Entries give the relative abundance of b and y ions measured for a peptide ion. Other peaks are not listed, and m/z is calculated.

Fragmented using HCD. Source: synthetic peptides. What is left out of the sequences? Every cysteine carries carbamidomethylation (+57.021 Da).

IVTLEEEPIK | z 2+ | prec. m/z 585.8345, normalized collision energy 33
147.113|0.091 "y1" / 213.160|0.284 "b2" / 260.197|0.034 "y2" /
314.207|0.083 "b3" / 357.250|0.438 "y3" / 429.234|0.014 "y7++" /
486.292|0.093 "y4" / 615.335|0.111 "y5" / 744.377|0.311 "y6" /
857.461|0.225 "y7" / 958.509|1.000 "y8" / 1057.578|0.128 "y9"

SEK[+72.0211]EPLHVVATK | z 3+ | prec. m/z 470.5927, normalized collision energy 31
147.113|0.788 "y1" / 217.082|0.998 "b2" / 248.160|0.321 "y2" /
319.198|0.434 "y3" / 327.700|0.480 "y6++" / 384.242|0.090 "y7++" /
417.198|0.342 "b3" / 418.266|0.357 "y4" / 432.769|0.708 "y8++" /
496.756|0.034 "b8++" / 497.290|0.096 "y9++" / 517.334|0.386 "y5" /
546.241|0.180 "b4" / 546.290|0.018 "b9++" / 581.809|0.020 "b10++" /
597.348|0.926 "y10++" / 632.333|0.025 "b11++" / 643.293|0.042 "b5" /
654.393|0.409 "y6" / 661.869|0.118 "y11++" / 756.377|0.041 "b6" /
767.477|0.114 "y7" / 864.530|1.000 "y8" / 893.436|0.031 "b7" /
992.505|0.036 "b8" / 993.573|0.073 "y9"

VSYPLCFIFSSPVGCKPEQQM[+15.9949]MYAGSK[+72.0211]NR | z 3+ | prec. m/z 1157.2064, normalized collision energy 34
175.119|0.697 "y1" / 187.108|0.210 "b2" / 289.162|0.129 "y2" /
576.310|0.202 "y4" / 633.331|0.585 "y5" / 704.369|0.734 "y6" /
814.364|0.362 "y13++" / 867.432|0.611 "y7" / 878.411|0.168 "y14++" /
998.472|0.748 "y8" / 1627.720|1.000 "y13" / 1685.772|0.871 "y28++" /
1755.815|0.379 "y14"

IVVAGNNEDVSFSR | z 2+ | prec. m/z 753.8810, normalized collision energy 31
175.119|0.084 "y1" / 213.160|1.000 "b2" / 262.151|0.087 "y2" /
312.228|0.263 "b3" / 383.265|0.039 "b4" / 409.219|0.074 "y3" /
440.287|0.008 "b5" / 477.220|0.015 "y8++" / 496.251|0.277 "y4" /
534.241|0.009 "y9++" / 554.330|0.008 "b6" / 562.752|0.006 "y10++" /
595.320|0.172 "y5" / 598.271|0.048 "y11++" / 647.805|0.027 "y12++" /
668.373|0.009 "b7" / 697.339|0.001 "y13++" / 710.347|0.169 "y6" /
797.415|0.005 "b8" / 839.389|0.106 "y7" / 912.442|0.009 "b9" /
953.432|0.116 "y8" / 1011.511|0.001 "b10" / 1067.475|0.110 "y9" /
1098.543|0.001 "b11" / 1124.497|0.466 "y10" / 1195.534|0.476 "y11" /
1294.602|0.323 "y12" / 1393.671|0.014 "y13"

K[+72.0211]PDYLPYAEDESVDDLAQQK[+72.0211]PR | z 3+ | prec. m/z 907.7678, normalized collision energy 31
175.119|0.526 "y1" / 272.172|0.387 "y2" / 298.176|0.057 "b2" /
472.288|0.175 "y3" / 510.755|0.115 "b8++" / 575.277|0.062 "b9++" /
576.266|0.092 "b4" / 600.346|0.148 "y4" / 621.328|0.009 "y10++" /
664.844|0.003 "y11++" / 689.350|0.224 "b5" / 728.405|0.175 "y5" /
740.828|0.008 "b12++" / 786.403|0.009 "b6" / 790.362|0.020 "b13++" /
799.442|0.163 "y6" / 949.467|0.067 "b7" / 1016.977|0.019 "y17++" /
1020.504|1.000 "b8" / 1027.553|0.049 "y8" / 1142.580|0.174 "y9" /
1149.546|0.072 "b9" / 1225.566|0.004 "b20++" / 1241.648|0.003 "y10" /
1328.680|0.014 "y11" / 1393.616|0.021 "b11" / 1572.750|0.016 "y13"

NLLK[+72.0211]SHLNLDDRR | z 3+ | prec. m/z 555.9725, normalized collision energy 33
166.114|0.090 "y2++" / 175.119|0.460 "y1" / 223.627|0.099 "y3++" /
228.134|0.262 "b2" / 271.171|0.028 "b4++" / 331.220|0.206 "y2" /
341.218|0.098 "b3" / 446.247|0.058 "y3" / 519.776|0.113 "y8++" /
563.292|0.456 "y9++" / 663.350|0.759 "y10++" / 668.349|0.098 "b11++" /
719.892|1.000 "y11++" / 765.425|0.027 "b6" / 776.434|0.066 "y12++" /
788.401|0.028 "y6"

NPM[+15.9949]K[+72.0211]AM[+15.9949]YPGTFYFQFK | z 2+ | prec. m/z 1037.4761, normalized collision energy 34
147.113|0.357 "y1" / 212.103|0.402 "b2" / 294.181|0.423 "y2" /
359.138|0.271 "b3" / 422.240|0.173 "y3" / 559.254|0.170 "b4" /
569.308|0.400 "y4" / 630.292|0.177 "b5" / 732.372|0.296 "y5" /
879.440|0.131 "y6" / 940.390|0.170 "b7" / 1037.443|0.824 "b8" /
1134.562|1.000 "y9" / 1297.625|0.324 "y10"

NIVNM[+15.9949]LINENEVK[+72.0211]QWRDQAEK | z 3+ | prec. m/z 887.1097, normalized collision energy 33
147.113|0.370 "y1" / 228.134|1.000 "b2" / 276.155|0.140 "y2" /
327.203|0.089 "b3" / 347.193|0.191 "y3" / 475.251|0.251 "y4" /
590.278|0.402 "y5" / 680.354|0.079 "y10++" / 1399.689|0.332 "b12"

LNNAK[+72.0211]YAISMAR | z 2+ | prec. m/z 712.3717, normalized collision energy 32
175.119|0.202 "y1" / 228.134|0.236 "b2" / 246.156|0.168 "y2" /
377.197|0.100 "y3" / 413.214|0.013 "b4" / 464.229|0.366 "y4" /
506.268|0.041 "y8++" / 541.787|0.028 "y9++" / 577.313|0.235 "y5" /
648.350|0.428 "y6" / 811.413|1.000 "y7" / 1011.529|0.577 "y8" /
1082.566|0.242 "y9"

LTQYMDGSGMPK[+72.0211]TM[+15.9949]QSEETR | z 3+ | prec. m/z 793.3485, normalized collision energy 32
175.119|1.000 "y1" / 215.139|0.101 "b2" / 276.167|0.251 "y2" /
343.198|0.123 "b3" / 405.209|0.152 "y3" / 448.693|0.100 "y7++" /
499.216|0.011 "y8++" / 506.261|0.097 "b4" / 621.284|0.290 "y5" /
637.301|0.103 "b5" / 647.801|0.934 "y10++" / 713.321|0.103 "y11++" /
749.342|0.399 "y6" / 752.328|0.035 "b6" / 809.350|0.011 "b7" /
879.381|0.039 "b15++" / 896.378|0.025 "y7" / 896.382|0.025 "b8" /
953.403|0.020 "b9" / 997.425|0.288 "y8" / 1018.424|0.030 "y17++" /
1084.444|0.008 "b10" / 1102.463|0.007 "b19++" / 1294.594|0.298 "y10" /
1626.710|0.018 "y14"

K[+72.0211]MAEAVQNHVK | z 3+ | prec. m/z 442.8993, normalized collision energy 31
147.113|0.607 "y1" / 192.124|0.031 "y3++" / 246.181|0.314 "y2" /
249.145|0.049 "y4++" / 266.625|0.006 "b4++" / 302.144|0.003 "b5++" /
313.174|0.104 "y5++" / 332.164|0.576 "b2" / 351.678|0.029 "b6++" /
362.709|0.222 "y6++" / 383.240|0.433 "y3" / 398.227|0.229 "y7++" /
403.201|0.709 "b3" / 462.749|0.104 "y8++" / 497.283|0.602 "y4" /
498.267|0.534 "y9++" / 532.244|0.494 "b4" / 541.258|0.066 "b9++" /
563.787|0.149 "y10++" / 603.281|0.747 "b5" / 625.342|1.000 "y5" /
702.349|0.109 "b6" / 724.410|0.318 "y6" / 795.447|0.390 "y7" /
830.408|0.004 "b7" / 924.490|0.145 "y8" / 944.451|0.009 "b8" /
995.527|0.093 "y9"

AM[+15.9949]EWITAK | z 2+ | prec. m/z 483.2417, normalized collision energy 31
147.113|0.479 "y1" / 218.150|0.171 "y2" / 219.080|0.443 "b2" /
309.684|0.027 "y5++" / 319.198|0.596 "y3" / 348.122|0.079 "b3" /
374.205|0.017 "y6++" / 432.282|0.342 "y4" / 447.723|0.159 "y7++" /
534.202|0.075 "b4" / 618.361|0.311 "y5" / 647.286|0.013 "b5" /
747.404|1.000 "y6" / 894.439|0.061 "y7"